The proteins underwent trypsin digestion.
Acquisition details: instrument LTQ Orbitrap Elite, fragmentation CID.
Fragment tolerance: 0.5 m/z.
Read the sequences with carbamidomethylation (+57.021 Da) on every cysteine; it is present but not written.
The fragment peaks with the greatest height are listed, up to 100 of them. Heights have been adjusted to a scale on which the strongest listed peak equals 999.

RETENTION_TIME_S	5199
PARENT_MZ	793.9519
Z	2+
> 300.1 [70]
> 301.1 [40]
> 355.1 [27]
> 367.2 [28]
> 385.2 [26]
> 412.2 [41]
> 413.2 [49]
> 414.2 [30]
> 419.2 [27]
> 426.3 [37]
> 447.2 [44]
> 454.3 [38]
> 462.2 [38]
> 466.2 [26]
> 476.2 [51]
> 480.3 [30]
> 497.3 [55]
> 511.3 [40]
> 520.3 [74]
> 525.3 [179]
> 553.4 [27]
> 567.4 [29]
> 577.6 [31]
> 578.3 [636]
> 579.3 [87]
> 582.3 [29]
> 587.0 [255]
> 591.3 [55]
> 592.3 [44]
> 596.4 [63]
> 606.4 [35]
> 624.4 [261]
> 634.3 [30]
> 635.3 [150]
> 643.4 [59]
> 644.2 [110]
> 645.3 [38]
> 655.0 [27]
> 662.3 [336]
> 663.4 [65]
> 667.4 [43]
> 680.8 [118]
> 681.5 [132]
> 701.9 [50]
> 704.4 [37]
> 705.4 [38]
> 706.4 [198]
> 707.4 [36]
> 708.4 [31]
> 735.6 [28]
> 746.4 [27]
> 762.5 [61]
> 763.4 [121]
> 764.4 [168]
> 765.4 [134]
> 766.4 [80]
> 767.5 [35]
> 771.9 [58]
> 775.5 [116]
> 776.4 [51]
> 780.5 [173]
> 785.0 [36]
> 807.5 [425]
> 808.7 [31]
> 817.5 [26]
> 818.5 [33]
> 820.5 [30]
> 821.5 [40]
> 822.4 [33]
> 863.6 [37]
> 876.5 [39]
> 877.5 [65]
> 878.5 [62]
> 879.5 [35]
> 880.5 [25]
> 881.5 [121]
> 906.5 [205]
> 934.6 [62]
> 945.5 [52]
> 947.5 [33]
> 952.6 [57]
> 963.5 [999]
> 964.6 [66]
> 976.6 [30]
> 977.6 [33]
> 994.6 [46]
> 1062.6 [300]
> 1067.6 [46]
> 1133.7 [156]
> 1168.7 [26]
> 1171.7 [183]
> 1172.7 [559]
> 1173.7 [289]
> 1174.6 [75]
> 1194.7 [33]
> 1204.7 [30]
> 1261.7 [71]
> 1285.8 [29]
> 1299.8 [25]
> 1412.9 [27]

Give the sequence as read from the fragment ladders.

Precursor m/z 793.9519, charge 2+, neutral mass 1585.889 Da.

y series, read from the C-terminus, starting from water plus a proton (19.018):
y(n) 419.2: +400.2 = an open gap
y(n) 520.3: +101.1 = T
y(n) 635.3: +115.0 = D
y(n) 706.4: +71.1 = A
y(n) 807.5: +101.1 = T
y(n) 906.5: +99.0 = V
y(n) 963.5: +57.0 = G
y(n) 1062.6: +99.1 = V
y(n) 1133.7: +71.1 = A
y(n) 1204.7: +71.0 = A
y(n) 1261.7: +57.0 = G
Gap between the last y ion and the whole peptide (MH+): 325.2 = an open gap

b series, N-terminal residue first, counted from a proton (1.007):
b(n) 454.3: +453.3 = an open gap
b(n) 525.3: +71.0 = A
b(n) 624.4: +99.1 = V
b(n) 681.5: +57.1 = G
b(n) 780.5: +99.0 = V
b(n) 881.5: +101.0 = T
b(n) 952.6: +71.1 = A
b(n) 1067.6: +115.0 = D
b(n) 1168.7: +101.1 = T
b(n) 1299.8: +131.1 = M
b(n) 1412.9: +113.1 = L/I
Remainder from the last b ion to MH+ minus water: 156.0 = R

What the steps support is (325.2 Da)GAAVGVTADTMLR; they leave the rest open. L = Leu or Ile.

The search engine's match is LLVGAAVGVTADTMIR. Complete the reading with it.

The gap of 325.2 is LLV, calculated 325.237.
The peptide's calculated mass is 1585.886 Da.

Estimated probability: 0.99
Fragment assignments: 419.2 y3, 426.3 a5, 454.3 b5, 497.3 a6, 520.3 y4, 525.3 b6, 596.4 a7, 606.4 b7-H2O, 624.4 b7, 635.3 y5, 680.8 y14^2, 681.5 b8, 706.4 y6, 707.4 y6 M+1, 762.5 b9-H2O, 780.5 b9, 807.5 y7, 808.7 y7 M+1, 863.6 b10-H2O, 881.5 b10, 906.5 y8, 934.6 b11-H2O, 945.5 y9-H2O, 952.6 b11, 963.5 y9, 964.6 y9 M+1, 1062.6 y10, 1067.6 b12, 1133.7 y11, 1168.7 b13, 1204.7 y12, 1261.7 y13, 1299.8 b14, 1412.9 b15